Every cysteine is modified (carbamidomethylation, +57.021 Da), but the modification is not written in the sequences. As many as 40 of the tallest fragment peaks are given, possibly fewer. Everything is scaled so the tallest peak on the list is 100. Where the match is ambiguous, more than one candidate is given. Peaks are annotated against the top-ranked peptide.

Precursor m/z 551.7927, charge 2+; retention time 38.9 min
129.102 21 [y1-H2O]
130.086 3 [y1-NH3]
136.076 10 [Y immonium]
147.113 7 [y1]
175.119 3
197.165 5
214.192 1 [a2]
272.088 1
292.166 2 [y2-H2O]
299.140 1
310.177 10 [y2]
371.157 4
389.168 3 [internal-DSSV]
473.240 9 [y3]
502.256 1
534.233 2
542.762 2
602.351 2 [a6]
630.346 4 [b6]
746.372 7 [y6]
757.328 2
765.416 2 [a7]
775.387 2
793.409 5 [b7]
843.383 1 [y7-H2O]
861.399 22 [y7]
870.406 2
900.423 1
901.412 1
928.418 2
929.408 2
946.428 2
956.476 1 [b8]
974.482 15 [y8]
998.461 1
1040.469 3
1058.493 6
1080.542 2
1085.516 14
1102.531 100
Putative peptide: KIDSSVYYK
Confidence in the match: 0.99
Modifications: none | Elemental formula: C51H79N11O16 | Calculated monoisotopic mass: 1101.5706 Da | Matched intensity: 44% | Bond coverage: 6 of 8 | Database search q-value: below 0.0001 | Precursor neutral mass: 1101.571 Da | Order taken from the database: S4-V6

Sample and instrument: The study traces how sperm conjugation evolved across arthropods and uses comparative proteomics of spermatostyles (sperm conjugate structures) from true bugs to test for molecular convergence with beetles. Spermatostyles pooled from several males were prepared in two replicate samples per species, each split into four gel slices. The proteins had been digested by trypsin. Measured on Orbitrap Fusion Lumos.